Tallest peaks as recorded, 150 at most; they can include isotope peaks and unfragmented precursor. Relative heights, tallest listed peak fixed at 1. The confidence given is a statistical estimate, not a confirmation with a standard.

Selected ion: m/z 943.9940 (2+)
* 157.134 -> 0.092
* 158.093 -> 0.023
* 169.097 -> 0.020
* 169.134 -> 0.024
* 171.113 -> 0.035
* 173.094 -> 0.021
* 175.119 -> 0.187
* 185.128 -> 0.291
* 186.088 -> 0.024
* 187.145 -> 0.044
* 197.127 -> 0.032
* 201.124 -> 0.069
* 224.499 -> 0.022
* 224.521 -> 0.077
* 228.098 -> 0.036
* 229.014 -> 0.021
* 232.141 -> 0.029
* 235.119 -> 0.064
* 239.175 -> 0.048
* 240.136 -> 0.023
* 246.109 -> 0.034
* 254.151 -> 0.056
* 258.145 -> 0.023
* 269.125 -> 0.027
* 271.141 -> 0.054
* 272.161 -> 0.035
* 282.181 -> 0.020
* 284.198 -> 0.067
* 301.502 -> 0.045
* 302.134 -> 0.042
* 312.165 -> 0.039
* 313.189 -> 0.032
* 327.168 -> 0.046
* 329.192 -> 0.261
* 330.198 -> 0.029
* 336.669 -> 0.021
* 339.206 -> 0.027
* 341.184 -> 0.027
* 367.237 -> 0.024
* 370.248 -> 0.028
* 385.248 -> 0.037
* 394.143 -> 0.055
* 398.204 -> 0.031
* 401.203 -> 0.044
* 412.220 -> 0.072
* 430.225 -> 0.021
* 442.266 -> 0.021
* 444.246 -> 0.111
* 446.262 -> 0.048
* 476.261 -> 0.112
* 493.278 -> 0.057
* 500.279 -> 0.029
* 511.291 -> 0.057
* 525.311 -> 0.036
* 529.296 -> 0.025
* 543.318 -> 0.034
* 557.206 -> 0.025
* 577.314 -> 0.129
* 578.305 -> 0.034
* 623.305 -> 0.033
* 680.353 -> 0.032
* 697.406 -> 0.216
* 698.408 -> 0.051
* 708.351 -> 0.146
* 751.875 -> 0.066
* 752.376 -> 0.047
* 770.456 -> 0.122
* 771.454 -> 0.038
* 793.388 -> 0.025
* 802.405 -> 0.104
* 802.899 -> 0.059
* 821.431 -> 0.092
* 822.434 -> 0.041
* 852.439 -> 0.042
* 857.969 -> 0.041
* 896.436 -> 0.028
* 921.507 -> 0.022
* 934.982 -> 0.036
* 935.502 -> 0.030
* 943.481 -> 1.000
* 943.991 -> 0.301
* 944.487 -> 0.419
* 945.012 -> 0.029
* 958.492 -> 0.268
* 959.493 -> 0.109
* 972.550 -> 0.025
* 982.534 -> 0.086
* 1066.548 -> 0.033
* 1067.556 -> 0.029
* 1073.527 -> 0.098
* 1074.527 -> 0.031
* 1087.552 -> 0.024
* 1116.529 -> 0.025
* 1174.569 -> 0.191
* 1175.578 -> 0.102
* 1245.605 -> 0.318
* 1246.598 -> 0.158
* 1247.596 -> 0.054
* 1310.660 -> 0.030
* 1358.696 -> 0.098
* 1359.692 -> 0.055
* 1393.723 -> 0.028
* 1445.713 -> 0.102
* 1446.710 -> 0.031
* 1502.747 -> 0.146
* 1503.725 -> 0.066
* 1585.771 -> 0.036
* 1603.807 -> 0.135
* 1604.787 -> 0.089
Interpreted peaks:
mz,ion
157.134,a2
158.093,y1-NH3
171.113,internal AV
175.119,y1
185.128,b2
201.124,internal VT
228.098,internal TGS-H2O
232.141,y2
240.136,internal VTG-H2O
246.109,internal TGS
254.151,internal AVT-H2O
258.145,internal VTG
272.161,internal AVT
284.198,b3
312.165,y3-NH3
329.192,y3
330.198,y3 isotope
367.237,b4-H2O
385.248,b4
401.203,internal IATD
442.266,b5
476.261,y4
511.291,b6-H2O
529.296,b6
577.314,y5
623.305,y11++
708.351,y6
751.875,y14++
752.376,y14++ isotope
793.388,y15-H2O++
802.405,y15++
821.431,y7
822.434,y7 isotope
934.982,prec-H2O++
943.991,prec++
944.487,prec++ isotope
958.492,y8
959.493,y8 isotope
1066.548,b11
1067.556,b11 isotope
1073.527,y9
1074.527,y9 isotope
1174.569,y10
1175.578,y10 isotope
1245.605,y11
1246.598,y11 isotope
1247.596,y11 2nd isotope
1310.660,b13
1358.696,y12
1359.692,y12 isotope
1393.723,b14-H2O
1445.713,y13
1446.710,y13 isotope
1502.747,y14
1585.771,y15-H2O
1603.807,y15
Potential peptides: {"IAVTGSIATDHLMTFPGR": "secure"}
PTMs: none
Formula: C83H135N23O25S
Precursor error: +0.8 ppm
Share of listed intensity explained: 61%
Bonds covered: 16 of 17
Order not fixed by the main ion series: I1-A2

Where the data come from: Taxonomy: Streptomyces peucetius subsp. caesius. Digestion protease: trypsin. Instrument: Q Exactive HF (fragmentation by HCD).